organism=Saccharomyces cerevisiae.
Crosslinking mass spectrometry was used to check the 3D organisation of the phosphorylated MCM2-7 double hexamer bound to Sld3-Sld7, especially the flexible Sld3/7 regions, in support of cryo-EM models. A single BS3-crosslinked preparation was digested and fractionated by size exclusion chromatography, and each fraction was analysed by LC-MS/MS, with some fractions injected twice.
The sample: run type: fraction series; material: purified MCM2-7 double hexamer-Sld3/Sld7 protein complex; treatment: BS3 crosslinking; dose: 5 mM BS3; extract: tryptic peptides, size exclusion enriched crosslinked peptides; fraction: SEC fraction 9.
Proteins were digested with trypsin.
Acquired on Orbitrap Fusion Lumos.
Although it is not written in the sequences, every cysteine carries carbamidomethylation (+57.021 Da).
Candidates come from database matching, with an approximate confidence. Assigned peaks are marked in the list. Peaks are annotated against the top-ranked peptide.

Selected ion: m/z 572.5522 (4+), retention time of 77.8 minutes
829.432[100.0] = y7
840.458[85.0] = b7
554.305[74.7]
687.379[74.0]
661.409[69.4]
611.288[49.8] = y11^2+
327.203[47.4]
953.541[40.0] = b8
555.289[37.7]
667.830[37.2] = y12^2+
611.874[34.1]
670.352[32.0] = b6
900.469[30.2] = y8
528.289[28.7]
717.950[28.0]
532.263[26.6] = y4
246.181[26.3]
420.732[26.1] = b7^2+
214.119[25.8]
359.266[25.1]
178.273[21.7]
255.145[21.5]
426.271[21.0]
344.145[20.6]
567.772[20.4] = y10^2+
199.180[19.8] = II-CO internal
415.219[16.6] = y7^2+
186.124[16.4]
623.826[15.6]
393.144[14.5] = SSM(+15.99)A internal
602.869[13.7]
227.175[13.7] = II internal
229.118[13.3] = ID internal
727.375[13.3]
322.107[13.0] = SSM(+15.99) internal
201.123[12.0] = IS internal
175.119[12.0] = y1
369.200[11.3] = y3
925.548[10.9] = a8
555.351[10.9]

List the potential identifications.
- DRGIIDK(+42.01)IISSM(+15.99)APSIYGHR - 0.90

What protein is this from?
DNA replication licensing factor MCM2 (MCM2, P29469), residues 490 to 509.

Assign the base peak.
That peak, m/z 829.432, is y7: the last 7 residues (PSIYGHR), charge 1+.